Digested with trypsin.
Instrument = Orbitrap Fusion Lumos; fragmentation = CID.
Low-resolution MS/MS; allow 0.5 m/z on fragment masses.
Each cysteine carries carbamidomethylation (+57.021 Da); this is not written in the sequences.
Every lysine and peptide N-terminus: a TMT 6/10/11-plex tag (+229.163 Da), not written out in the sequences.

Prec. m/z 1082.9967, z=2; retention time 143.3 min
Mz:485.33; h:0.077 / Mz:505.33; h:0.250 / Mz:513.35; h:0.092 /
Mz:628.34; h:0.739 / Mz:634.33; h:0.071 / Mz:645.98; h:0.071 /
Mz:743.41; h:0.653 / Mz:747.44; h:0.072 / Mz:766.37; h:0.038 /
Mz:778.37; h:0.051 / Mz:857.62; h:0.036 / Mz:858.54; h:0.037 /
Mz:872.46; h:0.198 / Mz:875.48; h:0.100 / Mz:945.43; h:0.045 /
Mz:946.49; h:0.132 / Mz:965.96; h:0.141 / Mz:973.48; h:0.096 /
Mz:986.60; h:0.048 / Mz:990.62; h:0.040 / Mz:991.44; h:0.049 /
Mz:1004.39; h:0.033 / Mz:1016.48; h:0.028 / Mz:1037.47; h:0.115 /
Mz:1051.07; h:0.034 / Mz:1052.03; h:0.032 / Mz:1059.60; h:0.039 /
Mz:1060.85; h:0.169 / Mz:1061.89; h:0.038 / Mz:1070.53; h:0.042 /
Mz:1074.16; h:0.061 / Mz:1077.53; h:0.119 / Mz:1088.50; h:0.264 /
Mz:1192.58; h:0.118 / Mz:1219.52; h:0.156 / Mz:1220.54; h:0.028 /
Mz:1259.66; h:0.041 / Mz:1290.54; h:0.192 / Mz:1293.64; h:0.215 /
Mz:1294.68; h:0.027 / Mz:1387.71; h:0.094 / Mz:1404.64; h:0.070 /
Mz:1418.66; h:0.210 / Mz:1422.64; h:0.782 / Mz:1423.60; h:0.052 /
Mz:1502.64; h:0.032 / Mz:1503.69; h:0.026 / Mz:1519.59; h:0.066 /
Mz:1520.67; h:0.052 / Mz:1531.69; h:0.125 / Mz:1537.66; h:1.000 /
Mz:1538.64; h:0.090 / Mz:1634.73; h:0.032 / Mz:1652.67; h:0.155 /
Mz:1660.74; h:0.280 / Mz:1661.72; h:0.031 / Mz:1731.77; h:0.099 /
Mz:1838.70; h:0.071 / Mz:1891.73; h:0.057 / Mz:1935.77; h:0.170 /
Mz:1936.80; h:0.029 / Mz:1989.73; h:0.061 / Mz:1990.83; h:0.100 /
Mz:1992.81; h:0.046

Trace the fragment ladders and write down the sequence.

For precursor m/z 1082.9967 and charge 2+: neutral mass 2163.979 Da.

In the y series, reading runs from the C-terminus and begins at water plus a proton (19.018):
y? 505.33: +486.31 = a gap consistent with E + K(+229.16)
y? 634.33: +129.00 = E
y? 747.44: +113.11 = L/I
y? 875.48: +128.04 = Q
y? 946.49: +71.01 = A
y? 1077.53: +131.04 = M
y? 1192.58: +115.05 = D
y? 1293.64: +101.06 = T
y? 1422.64: +129.00 = E
y? 1537.66: +115.02 = D
y? 1652.67: +115.01 = D
y? 1838.70: +186.03 = W
Step from the final y ion to the whole peptide (MH+): 326.29 = P with the terminal +229.16

b series (read from the N-terminus; start 1.007, a proton):
b2 513.35: +512.34 = a gap consistent with P + W, after taking off the terminal +229.16
b3 628.34: +114.99 = D
b4 743.41: +115.07 = D
b5 872.46: +129.05 = E
b6 973.48: +101.02 = T
b7 1088.50: +115.02 = D
b8 1219.52: +131.02 = M
b9 1290.54: +71.02 = A
b10 1418.66: +128.12 = Q
b11 1531.69: +113.03 = L/I
b12 1660.74: +129.05 = E
b13 1731.77: +71.03 = A
b14 1891.73: +159.96 = C(+57.02)
b15 1990.83: +99.10 = V
Mass difference, last b ion to MH+ minus H2O: 156.15 = R

It matches PWDDETDMAQLEACVR, which is 2163.977 Da by calculation. These steps cannot tell L from I.

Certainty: 99%
Peak identities: 485.33 a2, 505.33 y4, 513.35 b2, 628.34 b3, 634.33 y5, 743.41 b4, 747.44 y6, 858.54 y7-17, 872.46 b5, 875.48 y7, 945.43 a6, 946.49 y8, 973.48 b6, 1059.60 y9-18, 1070.53 b7-18, 1074.16 p-18^2, 1077.53 y9, 1088.50 b7, 1192.58 y10, 1219.52 b8, 1220.54 b8+i, 1290.54 b9, 1293.64 y11, 1294.68 y11+i, 1404.64 y12-18, 1418.66 b10, 1422.64 y12, 1423.60 y12+i, 1519.59 y13-18, 1531.69 b11, 1537.66 y13, 1538.64 y13+i, 1634.73 y14-18, 1652.67 y14, 1660.74 b12, 1661.72 b12+i, 1731.77 b13, 1838.70 y15, 1891.73 b14, 1990.83 b15